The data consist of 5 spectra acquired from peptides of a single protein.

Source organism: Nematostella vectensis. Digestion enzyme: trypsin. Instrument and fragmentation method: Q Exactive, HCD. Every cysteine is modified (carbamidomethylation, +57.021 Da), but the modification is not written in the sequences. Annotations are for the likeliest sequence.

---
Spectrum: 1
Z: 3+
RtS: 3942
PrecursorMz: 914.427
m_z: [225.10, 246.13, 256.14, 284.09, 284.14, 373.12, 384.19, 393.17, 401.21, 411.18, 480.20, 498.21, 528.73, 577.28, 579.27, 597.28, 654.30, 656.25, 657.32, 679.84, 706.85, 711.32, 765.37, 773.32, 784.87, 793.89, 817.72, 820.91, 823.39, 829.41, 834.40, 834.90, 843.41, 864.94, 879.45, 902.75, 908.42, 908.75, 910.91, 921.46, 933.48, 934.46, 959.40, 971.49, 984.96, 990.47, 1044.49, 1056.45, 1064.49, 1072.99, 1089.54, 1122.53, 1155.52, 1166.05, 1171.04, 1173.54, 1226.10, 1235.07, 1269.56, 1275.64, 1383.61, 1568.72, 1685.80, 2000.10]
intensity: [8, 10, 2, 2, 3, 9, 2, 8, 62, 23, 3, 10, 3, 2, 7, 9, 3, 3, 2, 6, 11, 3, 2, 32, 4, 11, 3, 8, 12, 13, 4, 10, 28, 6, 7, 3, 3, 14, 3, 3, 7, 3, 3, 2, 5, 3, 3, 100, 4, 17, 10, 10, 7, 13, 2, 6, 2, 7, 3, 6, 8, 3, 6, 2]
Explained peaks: 401.21 y3 +PER; 773.32 y6 +PCD; 959.40 y7 +W; 480.20 y7^2; 1056.45 y8 +P; 528.73 y8^2; 1155.52 y9 +V; 1269.56 y10 +N; 1383.61 y11 +N; 1568.72 y13 +GK; 784.87 y13^2; 910.91 y15^2 +HD; 1044.49 y18^2 +GPL; 1072.99 y19^2 +G; 1122.53 y20^2 +V; 1166.05 y21^2 +S; 823.39 y22^3 +H; 411.18 b3 +CLH; 498.21 b4 +S; 597.28 b5 +V; 654.30 b6 +G; 711.32 b7 +G; 921.46 b9 +PL; 1173.54 b11 +HD; 679.84 b13^2 +GK; 793.89 b15^2 +NN; 1685.80 b16 +V; 843.41 b16^2; 984.96 b18^2 +PW; 1171.04 b21^2 +PCD; 384.19 y3-NH3; 1064.49 y19-NH3^2; 393.17 b3-H2O; 579.27 b5-H2O; 834.40 b16-H2O^2; 834.90 b16-NH3^2; 246.13 a2; 908.42 precursor-H2O^3; 908.75 precursor-NH3^3; 225.10 int(HS); 256.14 int(PW-CO); 284.14 int(PW); 373.12 int(PCD); 656.25 int(PWPCD)
Ranked matches: {"CLHSVGGPLHDGKNNVPWPCDPER": "99%"}

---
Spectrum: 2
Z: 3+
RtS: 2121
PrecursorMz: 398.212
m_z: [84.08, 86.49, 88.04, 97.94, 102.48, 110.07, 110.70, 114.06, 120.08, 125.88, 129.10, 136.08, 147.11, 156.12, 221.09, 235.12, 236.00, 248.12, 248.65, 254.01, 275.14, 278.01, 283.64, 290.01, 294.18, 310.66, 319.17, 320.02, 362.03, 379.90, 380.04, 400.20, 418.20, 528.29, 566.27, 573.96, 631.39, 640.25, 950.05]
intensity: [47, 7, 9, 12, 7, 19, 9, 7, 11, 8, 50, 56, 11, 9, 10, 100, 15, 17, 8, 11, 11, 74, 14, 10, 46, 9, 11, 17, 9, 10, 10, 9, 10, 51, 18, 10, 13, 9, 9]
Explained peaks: 147.11 y1 +K; 294.18 y2 +F; 528.29 y4 +PH; 248.12 b4^2; 566.27 b5 +A; 283.64 b5^2; 129.10 y1-H2O; 84.08 immonium K-NH3; 88.04 immonium D; 110.07 immonium H; 120.08 immonium F
Ranked matches: {"NKHDAVPHFK": "99%"}

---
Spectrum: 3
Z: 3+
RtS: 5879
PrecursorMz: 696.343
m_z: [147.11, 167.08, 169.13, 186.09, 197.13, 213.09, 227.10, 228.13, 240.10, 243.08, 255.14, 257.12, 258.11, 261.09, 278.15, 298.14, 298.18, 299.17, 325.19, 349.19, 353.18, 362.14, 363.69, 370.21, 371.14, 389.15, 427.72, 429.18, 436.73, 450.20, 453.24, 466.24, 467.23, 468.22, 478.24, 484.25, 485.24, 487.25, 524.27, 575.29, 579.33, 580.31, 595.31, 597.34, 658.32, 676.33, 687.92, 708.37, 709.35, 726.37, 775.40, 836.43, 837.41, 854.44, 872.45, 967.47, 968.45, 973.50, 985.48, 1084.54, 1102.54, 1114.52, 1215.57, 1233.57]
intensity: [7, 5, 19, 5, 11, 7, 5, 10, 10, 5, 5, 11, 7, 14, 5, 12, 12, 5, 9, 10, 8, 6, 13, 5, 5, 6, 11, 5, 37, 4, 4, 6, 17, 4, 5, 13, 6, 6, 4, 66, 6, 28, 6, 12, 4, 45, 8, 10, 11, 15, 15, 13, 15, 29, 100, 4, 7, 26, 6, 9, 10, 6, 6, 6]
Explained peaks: 147.11 y1 +K; 278.15 y2 +M; 349.19 y3 +A; 575.29 y5 +PE; 676.33 y6 +T; 775.40 y7 +V; 872.45 y8 +P; 436.73 y8^2; 973.50 y9 +T; 487.25 y9^2; 1102.54 y10 +E; 1233.57 y11 +M; 186.09 b2 +QG; 257.12 b3 +A; 370.21 b4 +L; 484.25 b5 +N; 597.34 b6 +L; 726.37 b7 +E; 854.44 b8 +Q; 985.48 b9 +M; 1114.52 b10 +E; 1215.57 b11 +T; 658.32 y6-H2O; 427.72 y8-H2O^2; 1084.54 y10-H2O; 240.10 b3-NH3; 353.18 b4-NH3; 466.24 b5-H2O; 467.23 b5-NH3; 579.33 b6-H2O; 580.31 b6-NH3; 708.37 b7-H2O; 709.35 b7-NH3; 836.43 b8-H2O; 837.41 b8-NH3; 967.47 b9-H2O; 968.45 b9-NH3; 169.13 int(PV-CO); 197.13 int(PV); 227.10 int(PE); 228.13 int(LN); 243.08 int(ME-H2O); 258.11 int(EQ); 261.09 int(ME); 298.14 int(PEA); 298.18 int(TPV); 299.17 int(ALN); 362.14 int(MET); 371.14 int(EQM-H2O); 389.15 int(EQM); 429.18 int(PEAM); 485.24 int(NLEQ); 524.27 int(PVTPE); 595.31 int(PVTPEA)
Ranked matches: {"QGALNLEQMETPVTPEAMK": "99%"}

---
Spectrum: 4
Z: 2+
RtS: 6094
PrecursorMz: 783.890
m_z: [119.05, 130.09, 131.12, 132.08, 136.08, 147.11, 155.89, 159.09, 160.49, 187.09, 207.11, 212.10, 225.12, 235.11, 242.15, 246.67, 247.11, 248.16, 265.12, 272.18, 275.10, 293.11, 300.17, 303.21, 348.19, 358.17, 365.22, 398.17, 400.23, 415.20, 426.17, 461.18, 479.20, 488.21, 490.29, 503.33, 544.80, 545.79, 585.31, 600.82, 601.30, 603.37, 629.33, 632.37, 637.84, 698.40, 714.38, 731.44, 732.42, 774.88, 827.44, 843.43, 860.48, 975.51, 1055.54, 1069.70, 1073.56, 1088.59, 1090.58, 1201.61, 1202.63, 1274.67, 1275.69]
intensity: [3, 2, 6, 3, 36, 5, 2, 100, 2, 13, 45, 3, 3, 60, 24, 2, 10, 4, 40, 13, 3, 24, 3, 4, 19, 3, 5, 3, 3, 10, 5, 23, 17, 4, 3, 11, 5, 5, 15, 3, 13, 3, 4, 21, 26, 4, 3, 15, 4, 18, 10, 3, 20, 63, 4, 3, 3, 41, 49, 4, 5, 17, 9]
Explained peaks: 147.11 y1 +K; 303.21 y2 +R; 503.33 y4 +SL; 632.37 y5 +E; 731.44 y6 +V; 860.48 y7 +E; 975.51 y8 +D; 1088.59 y9 +L; 544.80 y9^2; 1274.67 y10 +W; 637.84 y10^2; 293.11 b2 +EY; 479.20 b3 +W; 130.09 y1-NH3; 629.33 y10-NH3^2; 275.10 b2-H2O; 461.18 b3-H2O; 265.12 a2; 774.88 precursor-H2O^2; 272.18 int(WL-CO); 300.17 int(WL); 415.20 int(WLD); 136.08 immonium Y; 159.09 immonium W
Ranked matches: {"EYWLDEVESLRK": "90%"}
Probable co-eluting peptide: TTYFDIEIGGAPAGR (2+, m/z 784.39): 400.23 y4; 585.31 y7; 698.40 y8; 827.44 y9

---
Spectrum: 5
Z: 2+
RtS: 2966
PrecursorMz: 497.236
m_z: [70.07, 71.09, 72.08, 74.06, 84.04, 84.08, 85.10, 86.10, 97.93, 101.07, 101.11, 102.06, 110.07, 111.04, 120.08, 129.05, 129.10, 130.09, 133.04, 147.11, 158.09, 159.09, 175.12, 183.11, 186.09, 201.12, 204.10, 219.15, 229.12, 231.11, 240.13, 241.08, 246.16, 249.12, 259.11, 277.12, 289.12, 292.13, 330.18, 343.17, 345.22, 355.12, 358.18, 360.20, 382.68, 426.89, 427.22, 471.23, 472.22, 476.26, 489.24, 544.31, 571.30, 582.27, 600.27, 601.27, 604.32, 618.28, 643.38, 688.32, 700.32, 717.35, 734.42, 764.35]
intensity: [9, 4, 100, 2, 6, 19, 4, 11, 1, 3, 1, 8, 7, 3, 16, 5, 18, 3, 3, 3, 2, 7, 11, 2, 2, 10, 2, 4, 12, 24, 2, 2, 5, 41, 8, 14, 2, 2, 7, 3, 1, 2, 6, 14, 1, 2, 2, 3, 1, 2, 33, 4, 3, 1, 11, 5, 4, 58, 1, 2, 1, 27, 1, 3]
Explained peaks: 175.12 y1 +R; 246.16 y2 +A; 360.20 y3 +N; 489.24 y4 +E; 618.28 y5 +E; 717.35 y6 +V; 277.12 b2 +EF; 158.09 y1-NH3; 343.17 y3-NH3; 471.23 y4-H2O; 600.27 y5-H2O; 700.32 y6-NH3; 259.11 b2-H2O; 358.18 b3-H2O; 102.06 a1; 249.12 a2; 201.12 int(VE-CO); 229.12 int(VE); 72.08 immonium V; 84.04 immonium E-H2O; 120.08 immonium F
Ranked matches: {"EFVEENAR": "99%"}

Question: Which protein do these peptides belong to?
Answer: phosphoenolpyruvate carboxykinase (GTP) (NEMVEDRAFT_v1g166171, A7S417).

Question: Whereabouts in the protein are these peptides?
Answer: EFVEENAR (25-32), NKHDAVPHFK (94-103), CLHSVGGPLHDGKNNVPWPCDPER (189-212), QGALNLEQMETPVTPEAMK (561-579), EYWLDEVESLRK (587-598).

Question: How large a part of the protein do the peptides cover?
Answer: The sequence coverage is 73 of 627 residues, equal to 12%.